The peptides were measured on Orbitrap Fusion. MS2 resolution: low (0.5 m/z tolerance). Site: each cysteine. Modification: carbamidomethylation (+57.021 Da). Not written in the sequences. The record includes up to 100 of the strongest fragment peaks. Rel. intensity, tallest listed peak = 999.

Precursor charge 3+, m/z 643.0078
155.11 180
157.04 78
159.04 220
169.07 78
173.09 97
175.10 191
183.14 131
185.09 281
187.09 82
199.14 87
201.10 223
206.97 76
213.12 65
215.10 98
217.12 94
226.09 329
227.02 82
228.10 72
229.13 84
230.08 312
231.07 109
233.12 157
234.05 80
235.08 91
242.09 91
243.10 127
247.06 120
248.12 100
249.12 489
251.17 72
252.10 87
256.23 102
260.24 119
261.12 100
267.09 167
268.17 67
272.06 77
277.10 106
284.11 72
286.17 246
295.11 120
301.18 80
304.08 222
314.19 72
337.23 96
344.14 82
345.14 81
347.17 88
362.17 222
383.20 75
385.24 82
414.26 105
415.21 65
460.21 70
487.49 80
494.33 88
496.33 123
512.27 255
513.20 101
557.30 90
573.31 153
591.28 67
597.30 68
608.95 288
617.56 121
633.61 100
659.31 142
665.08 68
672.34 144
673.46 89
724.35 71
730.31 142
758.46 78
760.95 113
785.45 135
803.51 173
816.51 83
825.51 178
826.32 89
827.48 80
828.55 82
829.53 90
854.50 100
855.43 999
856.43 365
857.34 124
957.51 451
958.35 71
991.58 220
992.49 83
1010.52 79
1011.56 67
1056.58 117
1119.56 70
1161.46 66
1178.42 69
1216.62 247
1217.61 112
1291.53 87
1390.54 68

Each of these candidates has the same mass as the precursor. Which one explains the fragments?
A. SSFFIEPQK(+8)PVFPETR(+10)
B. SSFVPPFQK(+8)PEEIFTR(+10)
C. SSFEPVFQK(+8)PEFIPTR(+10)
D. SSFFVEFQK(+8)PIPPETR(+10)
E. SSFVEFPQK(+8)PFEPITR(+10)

The answer is SSFFIEPQK(+8)PVFPETR(+10), option A. In terms of matched b and y ions, the counts are 17 for A, 5 for B, 7 for C, 10 for D and 6 for E.

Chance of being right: 0.99
Assignments:
185.09,y1
286.17,y2
512.27,y4
659.31,y5
758.46,y6
855.43,y7
991.58,y8
496.33,y8^2+
1119.56,y9
1216.62,y10
608.95,y10^2+
803.51,y13^2+
175.10,b2
157.04,b2-H2O
304.08,b3-H2O
513.20,y4 M+1
856.43,y7 M+1
992.49,y8 M+1
1217.61,y10 M+1